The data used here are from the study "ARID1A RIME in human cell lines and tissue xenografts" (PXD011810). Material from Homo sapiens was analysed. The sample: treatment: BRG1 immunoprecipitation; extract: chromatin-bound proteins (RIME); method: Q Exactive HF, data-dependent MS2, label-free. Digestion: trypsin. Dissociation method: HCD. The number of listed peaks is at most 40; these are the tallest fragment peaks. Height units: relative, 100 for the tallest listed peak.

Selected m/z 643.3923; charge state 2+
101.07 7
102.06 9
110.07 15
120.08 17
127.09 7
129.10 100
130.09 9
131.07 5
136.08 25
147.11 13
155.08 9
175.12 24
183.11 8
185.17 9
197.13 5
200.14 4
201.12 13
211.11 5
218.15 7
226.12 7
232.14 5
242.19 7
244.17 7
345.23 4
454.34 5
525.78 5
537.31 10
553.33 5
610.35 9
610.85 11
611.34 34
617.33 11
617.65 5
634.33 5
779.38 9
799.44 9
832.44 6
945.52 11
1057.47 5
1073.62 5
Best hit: VLKLQQVMQAK (99%)
Mods: none; Error: +8.8 ppm; Intensity explained: 43%; Bond coverage: 5 of 10; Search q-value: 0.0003; Taxon: Homo sapiens; Stretches of unproven order: V1-L2, Q5-Q9
What each peak is: y1 = 147.11, y2 = 218.15, y7 = 832.44, y8 = 945.52, y9 = 1073.62, y9++ = 537.31, b4 = 454.34, y1-H2O = 129.10, y1-NH3 = 130.09, y2-H2O = 200.14, y2-NH3 = 201.12, a2 = 185.17, Q immonium = 101.07